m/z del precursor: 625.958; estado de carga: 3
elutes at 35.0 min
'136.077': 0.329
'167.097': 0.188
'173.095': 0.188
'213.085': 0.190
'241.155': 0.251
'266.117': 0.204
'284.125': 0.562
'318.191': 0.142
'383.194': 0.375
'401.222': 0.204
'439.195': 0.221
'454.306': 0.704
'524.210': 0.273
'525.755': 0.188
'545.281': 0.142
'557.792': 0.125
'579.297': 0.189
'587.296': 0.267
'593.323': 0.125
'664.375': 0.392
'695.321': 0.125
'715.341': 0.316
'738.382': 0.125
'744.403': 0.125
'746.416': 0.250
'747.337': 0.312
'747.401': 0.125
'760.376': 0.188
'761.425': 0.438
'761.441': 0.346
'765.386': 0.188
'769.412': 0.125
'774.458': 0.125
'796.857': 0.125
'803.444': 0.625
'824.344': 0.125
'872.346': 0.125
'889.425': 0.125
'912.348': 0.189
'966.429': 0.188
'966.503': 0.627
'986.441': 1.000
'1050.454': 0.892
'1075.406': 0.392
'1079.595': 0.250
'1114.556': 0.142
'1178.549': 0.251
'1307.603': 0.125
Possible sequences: {"DPAVWEKPEEFM(+15.99)PER": "almost certain, 99%"}
Modified residues: oxidation on M12
Monoisotopic mass: 1874.8509 Da
Backbone bonds with an ion: 9 of 14
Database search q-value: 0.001
Precursor neutral mass: 1874.852 Da
What each peak is: 213.09 is b2 | 266.12 is b3-H2O | 284.13 is b3 | 383.19 is b4 | 401.22 is y3 | 695.32 is y5 | 715.34 is y11-CH4SO 2+ | 747.34 is y11 2+ | 796.86 is y12 2+ | 824.34 is y6 | 1050.45 is y8 | 1114.56 is y9-CH4SO | 1178.55 is y9 | 1307.60 is y10

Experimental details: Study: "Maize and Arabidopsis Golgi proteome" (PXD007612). Species in the dataset: Arabidopsis thaliana and Zea mays. Protein digestion was performed with trypsin. Spectrometer: TripleTOF 5600.